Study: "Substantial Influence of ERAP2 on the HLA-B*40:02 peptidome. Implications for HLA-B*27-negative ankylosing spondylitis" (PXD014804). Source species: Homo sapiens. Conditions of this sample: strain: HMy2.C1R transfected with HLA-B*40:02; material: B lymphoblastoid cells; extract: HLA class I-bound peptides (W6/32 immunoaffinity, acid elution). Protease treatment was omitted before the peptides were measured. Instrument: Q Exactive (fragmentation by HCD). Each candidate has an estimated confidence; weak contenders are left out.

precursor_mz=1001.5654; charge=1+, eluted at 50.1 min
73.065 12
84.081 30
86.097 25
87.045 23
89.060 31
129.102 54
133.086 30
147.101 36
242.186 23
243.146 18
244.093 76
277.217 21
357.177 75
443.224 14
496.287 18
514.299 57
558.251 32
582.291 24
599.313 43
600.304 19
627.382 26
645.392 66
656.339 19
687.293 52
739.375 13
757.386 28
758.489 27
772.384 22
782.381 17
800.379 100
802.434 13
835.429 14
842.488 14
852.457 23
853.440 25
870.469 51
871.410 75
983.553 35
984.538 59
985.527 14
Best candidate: NEIKNGTIL - 0.99
PTMs: none
Molecular formula: C43H76N12O15
Calculated mass: 1000.5553 Da
Precursor error: +2.8 ppm
Matched intensity: 49%
Backbone bonds with an ion: 6 of 8
Organism: Homo sapiens
Stretches of unproven order: N1-E2, K4-N5
Peaks accounted for:
84.081	imm. K-NH3
86.097	imm. L/I
242.186	int. IK
243.146	int. KN
244.093	b2
357.177	b3
582.291	b5-NH3
599.313	b5
627.382	y6-H2O
645.392	y6
656.339	b6
739.375	b7-H2O
757.386	b7
852.457	b8-H2O
853.440	b8-NH3
870.469	b8
983.553	prec-H2O
984.538	prec-NH3